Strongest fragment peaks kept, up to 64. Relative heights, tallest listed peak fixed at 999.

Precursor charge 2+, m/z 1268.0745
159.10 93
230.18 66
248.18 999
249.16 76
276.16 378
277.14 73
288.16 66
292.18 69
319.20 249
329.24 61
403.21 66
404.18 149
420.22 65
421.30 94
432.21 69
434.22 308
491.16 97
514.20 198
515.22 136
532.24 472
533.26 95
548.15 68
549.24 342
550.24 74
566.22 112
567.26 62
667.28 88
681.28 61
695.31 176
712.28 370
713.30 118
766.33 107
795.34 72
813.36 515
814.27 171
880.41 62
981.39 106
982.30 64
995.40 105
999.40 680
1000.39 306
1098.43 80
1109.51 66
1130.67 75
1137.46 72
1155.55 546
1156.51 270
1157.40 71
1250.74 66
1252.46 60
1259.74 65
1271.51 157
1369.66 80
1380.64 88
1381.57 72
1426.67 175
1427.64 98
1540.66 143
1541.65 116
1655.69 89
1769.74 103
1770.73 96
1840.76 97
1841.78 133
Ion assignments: 248.18 (y(2) +TK), 319.20 (y(3) +A), 434.22 (y(4) +D), 549.24 (y(5) +D), 712.28 (y(6) +Y), 813.36 (y(7) +T), 999.40 (y(8) +W), 1098.43 (y(9) +V), 1155.55 (y(10) +G), 1369.66 (y(12) +VD), 1426.67 (y(13) +G), 1540.66 (y(14) +N), 1655.69 (y(15) +D), 1769.74 (y(16) +N), 1840.76 (y(17) +A), 1130.67 (y(20)^2 +KQY), 276.16 (b(2) +(+57.02)-AF), 404.18 (b(3) +K), 532.24 (b(4) +Q), 695.31 (b(5) +Y), 766.33 (b(6) +A), 880.41 (b(7) +N), 995.40 (b(8) +D), 1109.51 (b(9) +N), 1380.64 (b(12) +GVD), 230.18 (y(2)-18), 795.34 (y(7)-18), 981.39 (y(8)-18), 1137.46 (y(10)-18), 1252.46 (y(11)-18), 514.20 (b(4)-18), 667.28 (a(5)), 159.10 (imm(W)), 533.26 (b(4)+i), 550.24 (y(5)+i), 713.30 (y(6)+i), 814.27 (y(7)+i), 1000.39 (y(8)+i), 1156.51 (y(10)+i), 1381.57 (b(12)+i), 1427.64 (y(13)+i), 1541.65 (y(14)+i), 1770.73 (y(16)+i), 1841.78 (y(17)+i)
Possible sequences:
1. (+57.02)-AFKQYANDNGVDGVWTYDDATK	75%
Observed mass: 2534.134 Da

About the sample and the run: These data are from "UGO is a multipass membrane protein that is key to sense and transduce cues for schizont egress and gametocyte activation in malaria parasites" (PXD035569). Taxonomy: Plasmodium berghei ANKA. Sample details: strain: ANKA; material: purified gametocytes; extract: co-immunoprecipitation, on-bead trypsin digest. Proteolytic enzyme: trypsin. Instrument for these spectra: Orbitrap Fusion Lumos. Fragment masses are of low resolution, good to about 0.5 m/z.